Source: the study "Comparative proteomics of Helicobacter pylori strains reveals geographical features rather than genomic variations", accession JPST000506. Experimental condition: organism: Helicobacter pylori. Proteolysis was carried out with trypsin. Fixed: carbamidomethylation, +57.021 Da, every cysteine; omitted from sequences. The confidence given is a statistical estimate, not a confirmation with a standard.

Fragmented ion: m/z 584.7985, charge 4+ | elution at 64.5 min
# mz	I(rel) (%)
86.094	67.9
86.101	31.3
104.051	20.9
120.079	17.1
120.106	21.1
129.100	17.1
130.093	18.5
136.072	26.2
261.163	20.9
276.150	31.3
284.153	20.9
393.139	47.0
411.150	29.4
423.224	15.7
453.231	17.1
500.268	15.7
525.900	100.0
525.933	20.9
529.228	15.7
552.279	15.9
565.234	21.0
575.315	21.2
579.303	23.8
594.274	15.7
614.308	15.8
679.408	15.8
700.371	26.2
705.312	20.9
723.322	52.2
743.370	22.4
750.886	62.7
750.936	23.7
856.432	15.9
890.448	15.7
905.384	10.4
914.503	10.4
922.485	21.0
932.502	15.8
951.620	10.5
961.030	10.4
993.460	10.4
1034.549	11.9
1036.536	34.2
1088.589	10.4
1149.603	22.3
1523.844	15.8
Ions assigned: 276.150 y(2) +EK | 423.224 y(3) +F | 922.485 y(7) | 1036.536 y(8) +N | 1149.603 y(9) +L | 575.315 y(9)^2 | 700.371 y(11)^2 +SY | 750.886 y(12)^2 +T | 723.322 b(6) | 453.231 y(7)-NH3^2 | 705.312 b(6)-H2O | 86.094 L/I immonium | 120.079 F immonium
Call: EDTTYIITSYLNKEELFEK
Confidence: very likely
Molecular formula: C106H162N22O37 | Calculated monoisotopic mass: 2335.1471 Da | Bond coverage: 8 of 18 | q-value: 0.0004 | Stretches of unproven order: E1-I6, S9-Y10, K13-L16, E18-K19